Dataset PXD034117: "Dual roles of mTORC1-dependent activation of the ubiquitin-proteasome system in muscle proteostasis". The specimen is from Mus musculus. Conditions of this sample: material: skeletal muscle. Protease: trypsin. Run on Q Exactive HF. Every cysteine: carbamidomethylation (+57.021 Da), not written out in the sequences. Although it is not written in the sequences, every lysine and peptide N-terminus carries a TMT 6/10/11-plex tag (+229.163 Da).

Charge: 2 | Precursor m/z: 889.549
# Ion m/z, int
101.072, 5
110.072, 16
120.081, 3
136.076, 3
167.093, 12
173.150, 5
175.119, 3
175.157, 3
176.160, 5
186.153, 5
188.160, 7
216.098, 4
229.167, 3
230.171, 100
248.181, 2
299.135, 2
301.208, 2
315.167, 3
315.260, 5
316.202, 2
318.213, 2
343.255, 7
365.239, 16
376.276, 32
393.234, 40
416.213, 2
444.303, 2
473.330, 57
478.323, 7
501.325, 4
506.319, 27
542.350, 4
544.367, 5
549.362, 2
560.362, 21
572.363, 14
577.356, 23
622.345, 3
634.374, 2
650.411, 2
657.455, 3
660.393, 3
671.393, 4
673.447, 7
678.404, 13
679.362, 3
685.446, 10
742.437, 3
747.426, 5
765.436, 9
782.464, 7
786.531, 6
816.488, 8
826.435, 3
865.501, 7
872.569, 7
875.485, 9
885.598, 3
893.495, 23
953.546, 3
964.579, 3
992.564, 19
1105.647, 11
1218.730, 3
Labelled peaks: 376.276 (y1), 473.330 (y2), 560.362 (y3), 673.447 (y4), 786.531 (y5), 885.598 (y6), 393.234 (b1), 506.319 (b2), 577.356 (b3), 678.404 (b4), 765.436 (b5), 893.495 (b6), 992.564 (b7), 1105.647 (b8), 1218.730 (b9), 542.350 (y3-H2O), 660.393 (b4-H2O), 747.426 (b5-H2O), 875.485 (b6-H2O), 365.239 (a1), 478.323 (a2), 549.362 (a3), 650.411 (a4), 865.501 (a6), 216.098 (internal SQ), 315.167 (internal SQV), 416.213 (internal TSQV), 101.072 (immonium Q), 136.076 (immonium Y), 230.171 (tag ion)
Best candidate: YLATSQVLLSPK (confidence 99%)
Elemental formula: C77[13C]8H142N16[15N]2O22; Matched intensity: 74%; Bond coverage: 11 of 11; Observed mass: 1777.083 Da